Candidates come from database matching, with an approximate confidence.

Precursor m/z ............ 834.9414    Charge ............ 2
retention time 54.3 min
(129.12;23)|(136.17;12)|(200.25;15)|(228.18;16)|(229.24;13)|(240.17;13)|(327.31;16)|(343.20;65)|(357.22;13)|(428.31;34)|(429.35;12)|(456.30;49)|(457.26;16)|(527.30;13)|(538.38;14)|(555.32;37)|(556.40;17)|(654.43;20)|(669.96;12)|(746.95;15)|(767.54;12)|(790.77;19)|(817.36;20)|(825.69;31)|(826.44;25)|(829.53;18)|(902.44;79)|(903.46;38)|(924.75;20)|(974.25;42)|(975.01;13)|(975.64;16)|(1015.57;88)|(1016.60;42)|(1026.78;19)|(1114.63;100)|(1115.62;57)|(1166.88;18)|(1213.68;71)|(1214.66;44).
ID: VENIVVIGH[Oxidation]SAC[Carbamidomethyl]GGIK, very low, 30%
Annotated peaks: y1-H2O (129.12), b3 (343.20), y4-NH3 (357.22), a4 (428.31), b4 (456.30), b4 isotope (457.26), a5 (527.30), b5-NH3 (538.38), b5 (555.32), b5 isotope (556.40), b6 (654.43), b7 (767.54), precursor-H2O++ (825.69), y9 (902.44), y9 isotope (903.46), y10 (1015.57), y10 isotope (1016.60), y11 (1114.63), y11 isotope (1115.62), y12 (1213.68), y12 isotope (1214.66)

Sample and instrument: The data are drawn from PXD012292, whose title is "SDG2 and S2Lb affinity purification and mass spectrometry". Organism(s): Arabidopsis thaliana. Sample details: material: seedlings; time: 10 days old. Proteins were subjected to digestion with trypsin. Tandem mass spectra were obtained on Orbitrap Fusion. The fragment scans are low resolution (about ±0.5 m/z).